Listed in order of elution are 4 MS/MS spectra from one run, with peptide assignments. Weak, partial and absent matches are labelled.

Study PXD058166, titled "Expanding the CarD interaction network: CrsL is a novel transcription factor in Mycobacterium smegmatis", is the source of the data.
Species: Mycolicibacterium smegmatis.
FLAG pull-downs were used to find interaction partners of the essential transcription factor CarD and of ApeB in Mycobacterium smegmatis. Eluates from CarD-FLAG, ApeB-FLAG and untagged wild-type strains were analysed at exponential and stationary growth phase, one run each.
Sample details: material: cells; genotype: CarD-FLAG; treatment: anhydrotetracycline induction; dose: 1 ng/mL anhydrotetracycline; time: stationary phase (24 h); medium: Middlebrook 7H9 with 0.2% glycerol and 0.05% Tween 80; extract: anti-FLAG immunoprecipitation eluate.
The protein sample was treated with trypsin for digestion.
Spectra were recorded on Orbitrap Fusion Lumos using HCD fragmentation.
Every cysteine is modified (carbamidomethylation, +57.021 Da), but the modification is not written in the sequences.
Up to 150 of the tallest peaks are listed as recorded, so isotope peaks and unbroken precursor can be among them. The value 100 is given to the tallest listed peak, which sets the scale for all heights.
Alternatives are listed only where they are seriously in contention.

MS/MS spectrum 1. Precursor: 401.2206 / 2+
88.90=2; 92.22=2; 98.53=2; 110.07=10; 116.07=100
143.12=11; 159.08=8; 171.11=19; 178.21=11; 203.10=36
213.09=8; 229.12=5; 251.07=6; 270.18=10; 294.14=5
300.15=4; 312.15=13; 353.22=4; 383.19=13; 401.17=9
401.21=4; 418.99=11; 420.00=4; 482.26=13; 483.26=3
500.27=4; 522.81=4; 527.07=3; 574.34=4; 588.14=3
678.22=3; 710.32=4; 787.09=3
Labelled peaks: 116.07 -> y1, 143.12 -> a2, 171.11 -> b2, 203.10 -> y2, 229.12 -> internal-VE, 270.18 -> b3, 300.15 -> internal-AVE, 482.26 -> b5-H2O, 483.26 -> b5-H2O isotope, 500.27 -> b5
Candidate peptides:
- VAVETVSP | high
Modifications: none | Precursor mass error: -1.7 ppm

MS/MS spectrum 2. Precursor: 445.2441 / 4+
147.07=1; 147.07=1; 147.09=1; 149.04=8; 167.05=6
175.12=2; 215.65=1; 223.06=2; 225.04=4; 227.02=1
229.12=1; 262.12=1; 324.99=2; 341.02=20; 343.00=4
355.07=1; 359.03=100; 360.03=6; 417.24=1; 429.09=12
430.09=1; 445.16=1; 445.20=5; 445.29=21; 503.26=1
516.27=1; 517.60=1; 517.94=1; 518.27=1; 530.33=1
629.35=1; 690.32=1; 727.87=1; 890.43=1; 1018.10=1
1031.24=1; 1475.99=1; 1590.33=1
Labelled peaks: nothing assigned
Candidate peptides: none found

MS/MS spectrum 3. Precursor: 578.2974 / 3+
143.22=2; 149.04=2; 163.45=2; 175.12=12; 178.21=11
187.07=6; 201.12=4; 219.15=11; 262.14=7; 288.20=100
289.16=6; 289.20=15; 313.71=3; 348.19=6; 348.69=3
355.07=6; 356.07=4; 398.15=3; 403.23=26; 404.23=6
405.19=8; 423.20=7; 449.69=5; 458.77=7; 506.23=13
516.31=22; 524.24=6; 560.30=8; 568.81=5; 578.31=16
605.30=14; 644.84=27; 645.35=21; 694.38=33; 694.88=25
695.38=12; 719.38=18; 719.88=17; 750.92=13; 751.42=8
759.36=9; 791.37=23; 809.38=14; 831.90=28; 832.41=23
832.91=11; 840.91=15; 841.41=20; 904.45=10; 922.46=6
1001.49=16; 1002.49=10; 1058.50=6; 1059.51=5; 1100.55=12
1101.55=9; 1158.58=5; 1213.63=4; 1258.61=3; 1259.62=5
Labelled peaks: nothing assigned
Candidate peptides: unassigned
Some peaks fit a peptide that may have been co-isolated: EGVHTVGELVARTESDLLDIR, charge 4, m/z 578.06; its peaks: 175.12 -> y1, 187.07 -> b2, 288.20 -> y2, 403.23 -> y3, 423.20 -> b4, 516.31 -> y4, 524.24 -> b5, 809.38 -> b8, 922.46 -> b9

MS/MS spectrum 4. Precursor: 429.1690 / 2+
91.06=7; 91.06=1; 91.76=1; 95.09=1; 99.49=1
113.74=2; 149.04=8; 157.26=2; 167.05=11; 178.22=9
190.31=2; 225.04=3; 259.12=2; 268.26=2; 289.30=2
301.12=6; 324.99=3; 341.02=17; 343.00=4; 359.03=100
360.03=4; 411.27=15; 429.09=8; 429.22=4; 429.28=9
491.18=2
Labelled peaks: nothing assigned
Candidate peptides: unassigned